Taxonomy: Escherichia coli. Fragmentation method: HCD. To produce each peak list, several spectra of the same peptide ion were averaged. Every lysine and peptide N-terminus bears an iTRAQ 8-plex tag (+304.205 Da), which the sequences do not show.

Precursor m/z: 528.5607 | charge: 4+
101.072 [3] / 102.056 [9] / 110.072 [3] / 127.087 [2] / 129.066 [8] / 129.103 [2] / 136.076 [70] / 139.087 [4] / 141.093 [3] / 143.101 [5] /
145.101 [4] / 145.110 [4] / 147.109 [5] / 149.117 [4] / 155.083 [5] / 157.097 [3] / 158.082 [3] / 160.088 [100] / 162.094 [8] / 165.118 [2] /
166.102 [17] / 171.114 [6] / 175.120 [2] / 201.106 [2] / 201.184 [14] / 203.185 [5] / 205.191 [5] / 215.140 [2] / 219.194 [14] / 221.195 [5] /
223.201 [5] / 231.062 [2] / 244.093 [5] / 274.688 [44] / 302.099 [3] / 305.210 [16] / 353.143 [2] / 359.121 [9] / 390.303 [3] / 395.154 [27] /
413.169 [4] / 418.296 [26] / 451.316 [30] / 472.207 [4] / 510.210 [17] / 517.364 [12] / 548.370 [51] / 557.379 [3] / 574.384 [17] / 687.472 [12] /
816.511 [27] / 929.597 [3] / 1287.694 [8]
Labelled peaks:
| m/z | ion |
|---|---|
| 101.072 | internal GA-CO |
| 102.056 | imm E |
| 129.066 | internal GA |
| 129.103 | internal VG-CO |
| 136.076 | imm Y |
| 157.097 | internal VG |
| 171.114 | internal GL |
| 231.062 | internal DD |
| 244.093 | internal GAD |
| 274.688 | y2++ |
| 302.099 | internal ADD |
| 305.210 | intact tag |
| 359.121 | internal GADD |
| 390.303 | a1 |
| 418.296 | b1 |
| 451.316 | y1 |
| 517.364 | b2 |
| 548.370 | y2 |
| 574.384 | b3 |
| 687.472 | b4 |
| 816.511 | b5 |
| 929.597 | b6 |
| 1287.694 | b10 |
Best match: IVGLEIGADDYIPK
Confidence: 0.98
Modified residues: only the fixed ones | Explained intensity: 57% | Bond coverage: 9 of 13